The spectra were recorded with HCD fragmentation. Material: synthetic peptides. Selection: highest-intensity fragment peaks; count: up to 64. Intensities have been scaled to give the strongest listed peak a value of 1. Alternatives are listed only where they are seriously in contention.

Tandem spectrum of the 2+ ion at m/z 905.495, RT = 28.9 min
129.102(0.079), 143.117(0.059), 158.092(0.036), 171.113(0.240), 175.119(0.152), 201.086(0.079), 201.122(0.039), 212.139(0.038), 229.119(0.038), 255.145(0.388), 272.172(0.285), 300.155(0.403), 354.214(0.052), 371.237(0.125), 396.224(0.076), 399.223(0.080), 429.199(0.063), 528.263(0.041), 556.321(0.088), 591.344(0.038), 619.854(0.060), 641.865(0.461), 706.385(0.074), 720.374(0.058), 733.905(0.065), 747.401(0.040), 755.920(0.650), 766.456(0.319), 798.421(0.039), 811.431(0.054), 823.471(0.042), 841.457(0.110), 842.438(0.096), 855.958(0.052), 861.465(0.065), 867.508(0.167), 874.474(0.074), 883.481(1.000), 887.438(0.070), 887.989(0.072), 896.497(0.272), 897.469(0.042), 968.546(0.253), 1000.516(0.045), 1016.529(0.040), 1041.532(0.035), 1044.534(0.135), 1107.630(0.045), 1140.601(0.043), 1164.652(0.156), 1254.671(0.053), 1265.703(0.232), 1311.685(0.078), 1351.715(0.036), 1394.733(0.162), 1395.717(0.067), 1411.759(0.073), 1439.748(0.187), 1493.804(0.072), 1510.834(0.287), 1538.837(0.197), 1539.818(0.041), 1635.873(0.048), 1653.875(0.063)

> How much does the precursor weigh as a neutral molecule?
Taking the proton mass 1.00728 off the m/z and then multiplying by 2 gives 1808.975 Da.

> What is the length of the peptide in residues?
Peptide length = 17 residues.

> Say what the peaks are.
y1 +R	175.12
y2 +P	272.17
y3 +V	371.24
y5 +GQ	556.32
y7 +PL	766.46
y8 +T	867.51
y9 +T	968.55
y11²⁺ +GR	591.34
y12²⁺ +T	641.87
y13 +E	1411.76
y13²⁺	706.39
y14 +V	1510.83
y14²⁺	755.92
y16²⁺ +AE	855.96
b2 +VA	171.11
b3 +E	300.16
b4 +V	399.22
b5 +E	528.26
b8 +TGR	842.44
b10 +TT	1044.53
b12 +PL	1254.67
b13 +G	1311.69
b14 +Q	1439.75
b14²⁺	720.37
b16 +VP	1635.87
y1-NH3	158.09
y2-NH3	255.15
y3-NH3	354.21
y10-NH3	1107.63
y11-NH3	1164.65
y12-NH3	1265.70
y13-NH3	1394.73
y14-NH3	1493.80
y14-NH3²⁺	747.40
y15-H2O²⁺	811.43
a2	143.12
precursor-H2O²⁺	896.50
internal AE	201.09
internal EV-CO	201.12
internal EV	229.12
internal PLGQ	396.22
internal AEVE	429.20

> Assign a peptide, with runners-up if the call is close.
VAEVETGRTTPLGQVPR
Confidence in the match: firm, 99%